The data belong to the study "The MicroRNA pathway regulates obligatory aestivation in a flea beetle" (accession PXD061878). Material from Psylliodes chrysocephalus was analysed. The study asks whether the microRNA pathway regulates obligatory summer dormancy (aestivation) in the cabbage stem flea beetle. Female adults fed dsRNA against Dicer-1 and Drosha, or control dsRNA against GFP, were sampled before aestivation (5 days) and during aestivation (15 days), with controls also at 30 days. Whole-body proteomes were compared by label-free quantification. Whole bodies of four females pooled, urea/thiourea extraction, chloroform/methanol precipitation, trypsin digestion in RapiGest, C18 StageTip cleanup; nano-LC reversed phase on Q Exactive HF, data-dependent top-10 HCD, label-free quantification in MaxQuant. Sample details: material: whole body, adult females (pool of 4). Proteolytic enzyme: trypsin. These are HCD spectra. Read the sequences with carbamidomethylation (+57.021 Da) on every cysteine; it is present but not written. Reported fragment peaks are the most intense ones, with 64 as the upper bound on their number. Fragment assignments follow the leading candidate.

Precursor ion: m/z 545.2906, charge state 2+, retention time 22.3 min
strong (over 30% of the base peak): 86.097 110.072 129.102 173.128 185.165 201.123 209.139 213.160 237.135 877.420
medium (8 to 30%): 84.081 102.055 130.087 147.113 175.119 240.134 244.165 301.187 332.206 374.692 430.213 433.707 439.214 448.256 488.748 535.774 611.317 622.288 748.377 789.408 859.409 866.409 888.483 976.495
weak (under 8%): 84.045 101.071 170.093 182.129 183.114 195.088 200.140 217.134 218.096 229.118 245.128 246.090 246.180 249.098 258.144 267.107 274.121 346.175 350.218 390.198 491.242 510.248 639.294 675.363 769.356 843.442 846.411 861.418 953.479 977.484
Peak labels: 147.113 [y1 +K], 244.165 [y2 +P], 301.187 [y3 +G], 448.256 [y4 +F], 611.317 [y5 +Y], 748.377 [y6 +H], 374.692 [y6^2], 877.420 [y7 +E], 439.214 [y7^2], 976.495 [y8 +V], 488.748 [y8^2], 213.160 [b2 +LV], 240.134 [b4^2 +EH], 846.411 [b7 +YFG], 129.102 [y1-H2O], 130.087 [y1-NH3], 859.409 [y7-H2O], 430.213 [y7-H2O^2], 185.165 [a2], 201.123 [int(VE-CO)], 229.118 [int(VE)], 249.098 [int(EH-H2O)], 267.107 [int(EH)], 84.045 [E-H2O immonium], 84.081 [K-NH3 immonium], 86.097 [L/I immonium], 102.055 [E immonium], 110.072 [H immonium]
Top hit: LVEHYFGPK (99%)
Mods: none | Formula: C53H76N12O13 | Error: +1.1 ppm | Explained intensity: 66% | Bonds covered: 8 of 8 | Neutral mass: 1088.567 Da | Order not shown by the fragments: none